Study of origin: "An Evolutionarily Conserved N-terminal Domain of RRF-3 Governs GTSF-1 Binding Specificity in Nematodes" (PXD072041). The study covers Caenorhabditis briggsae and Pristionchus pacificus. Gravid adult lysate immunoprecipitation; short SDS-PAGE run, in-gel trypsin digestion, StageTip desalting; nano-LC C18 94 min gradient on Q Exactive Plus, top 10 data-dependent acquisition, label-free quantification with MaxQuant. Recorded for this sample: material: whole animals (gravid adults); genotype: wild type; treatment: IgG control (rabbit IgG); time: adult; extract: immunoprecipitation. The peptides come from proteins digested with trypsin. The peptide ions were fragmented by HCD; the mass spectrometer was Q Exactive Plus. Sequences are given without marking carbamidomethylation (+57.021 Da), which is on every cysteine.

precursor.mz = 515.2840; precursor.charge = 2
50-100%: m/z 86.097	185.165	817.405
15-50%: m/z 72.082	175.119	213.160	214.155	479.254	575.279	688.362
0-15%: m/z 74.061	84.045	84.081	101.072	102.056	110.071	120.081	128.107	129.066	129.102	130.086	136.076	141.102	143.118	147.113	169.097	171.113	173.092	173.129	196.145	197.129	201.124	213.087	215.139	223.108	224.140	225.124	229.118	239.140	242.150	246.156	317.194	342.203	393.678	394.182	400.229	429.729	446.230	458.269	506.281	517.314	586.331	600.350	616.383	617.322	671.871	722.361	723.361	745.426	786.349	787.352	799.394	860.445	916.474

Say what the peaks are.
m/z 175.119: y1
m/z 246.156: y2
m/z 317.194: y3
m/z 575.279: y5
m/z 688.362: y6
m/z 817.405: y7
m/z 916.474: y8
m/z 213.160: b2
m/z 342.203: b3
m/z 799.394: y7-H2O
m/z 185.165: a2
m/z 506.281: precursor-H2O²⁺
m/z 201.124: internal VE-CO
m/z 229.118: internal VE
m/z 72.082: immonium V
m/z 84.045: immonium E-H2O
m/z 86.097: immonium L/I
m/z 102.056: immonium E

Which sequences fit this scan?
IVEIEEAAR [99%]

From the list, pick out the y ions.
y1, y2, y3, y5, y6, y7 and y8.